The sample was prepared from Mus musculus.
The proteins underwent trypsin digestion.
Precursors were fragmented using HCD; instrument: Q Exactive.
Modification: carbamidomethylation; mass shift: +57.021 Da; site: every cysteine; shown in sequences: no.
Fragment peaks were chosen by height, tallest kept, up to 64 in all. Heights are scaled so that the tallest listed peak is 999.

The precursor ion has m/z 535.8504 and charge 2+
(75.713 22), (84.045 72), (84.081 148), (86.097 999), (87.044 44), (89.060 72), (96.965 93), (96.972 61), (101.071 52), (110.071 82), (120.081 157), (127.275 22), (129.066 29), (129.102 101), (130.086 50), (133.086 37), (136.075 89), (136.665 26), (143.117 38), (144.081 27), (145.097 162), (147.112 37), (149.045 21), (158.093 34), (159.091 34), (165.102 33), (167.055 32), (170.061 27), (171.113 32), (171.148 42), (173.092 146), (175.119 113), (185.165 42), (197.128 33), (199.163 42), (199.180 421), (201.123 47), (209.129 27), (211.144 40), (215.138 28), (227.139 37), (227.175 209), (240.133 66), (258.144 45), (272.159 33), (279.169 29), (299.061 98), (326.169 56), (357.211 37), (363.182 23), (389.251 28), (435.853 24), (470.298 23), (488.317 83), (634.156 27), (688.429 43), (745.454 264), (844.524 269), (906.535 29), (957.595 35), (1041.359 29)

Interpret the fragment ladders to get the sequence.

A precursor at m/z 535.8504 with charge 2+ means a neutral mass of 1069.686 Da.

y ions read from the C-terminal end; the starting point is water plus a proton (19.018):
y1 175.119: +156.101 = R
y3 389.251: +214.132 = a gap (could be L/I + T, in either order)
y4 488.317: +99.066 = V
y6 688.429: +200.112 = a gap (could be L/I + S, or T + V, in either order)
y7 745.454: +57.025 = G
y8 844.524: +99.070 = V
y9 957.595: +113.071 = L/I
From the last y ion to the intact peptide (MH+): 113.10 = L/I

b ions, from the N-terminus, starting at a proton (1.007):
b2 227.175: +226.168 = perhaps L/I + L/I
b(n) 470.298: +243.123 = a gap (could be D + K, or R + S, in either order)

From b 470.298, y 688.429 and the neutral mass: 87.03 = S
From b 470.298, y 488.317 and the neutral mass: 113.09 = L/I

The steps fix LLVGSLV[214.132]R, where a mass stands for residues that they leave open. L is written for L/I.

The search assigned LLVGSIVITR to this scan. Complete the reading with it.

IT weighs 214.132, for the gap of 214.132.
The peptide's calculated mass is 1069.686 Da.

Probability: 99%
Fragment ions: 86.097 [L/I immonium] | 199.180 [a(2)] | 844.524 [y(8)] | 745.454 [y(7)] | 227.175 [b(2)] | 175.119 [y(1)] | 488.317 [y(4)] | 240.133 [internal-GSI-H2O] | 201.123 [internal-SI] | 258.144 [internal-GSI] | 688.429 [y(6)] | 357.211 [internal-LVGS] | 957.595 [y(9)] | 158.093 [y(1)-NH3] | 197.128 [internal-IT-H2O] | 215.138 [internal-IT] | 389.251 [y(3)] | 470.298 [b(5)]